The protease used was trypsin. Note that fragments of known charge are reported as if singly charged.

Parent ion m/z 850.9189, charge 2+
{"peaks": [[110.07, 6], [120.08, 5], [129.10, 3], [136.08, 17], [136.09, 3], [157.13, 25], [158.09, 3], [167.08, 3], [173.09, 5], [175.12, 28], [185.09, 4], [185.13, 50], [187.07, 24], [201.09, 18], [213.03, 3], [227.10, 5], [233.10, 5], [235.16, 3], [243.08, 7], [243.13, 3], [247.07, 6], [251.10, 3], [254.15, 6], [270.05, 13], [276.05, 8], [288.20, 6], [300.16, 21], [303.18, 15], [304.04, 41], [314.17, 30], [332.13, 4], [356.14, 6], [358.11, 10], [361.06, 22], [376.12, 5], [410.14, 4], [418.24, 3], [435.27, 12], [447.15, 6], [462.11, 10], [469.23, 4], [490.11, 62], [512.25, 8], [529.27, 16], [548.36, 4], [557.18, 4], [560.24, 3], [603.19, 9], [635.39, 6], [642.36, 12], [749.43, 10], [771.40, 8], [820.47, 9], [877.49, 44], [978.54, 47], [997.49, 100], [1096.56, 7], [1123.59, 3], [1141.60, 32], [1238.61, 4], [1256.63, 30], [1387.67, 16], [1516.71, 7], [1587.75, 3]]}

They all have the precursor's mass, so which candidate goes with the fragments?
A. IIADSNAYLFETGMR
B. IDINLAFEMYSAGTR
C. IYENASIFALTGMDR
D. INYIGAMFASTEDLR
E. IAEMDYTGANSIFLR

Selected: E, IAEMDYTGANSIFLR.

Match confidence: 0.99
Fragment annotation:
immonium F	120.08
immonium Y	136.08
a2	157.13
y1-NH3	158.09
internal AE-CO	173.09
y1	175.12
b2	185.13
internal AE	201.09
internal MD	247.07
y2	288.20
b3	314.17
internal AEM	332.13
internal EMD-H2O	358.11
internal EMD	376.12
internal MDY	410.14
y3-NH3	418.24
y3	435.27
internal AEMD	447.15
y4	548.36
b5	560.24
y5	635.39
y6	749.43
y7	820.47
y8	877.49
y9	978.54
y10-H2O	1123.59
y10	1141.60
y11-H2O	1238.61
y11	1256.63
y12	1387.67
y13	1516.71
y14	1587.75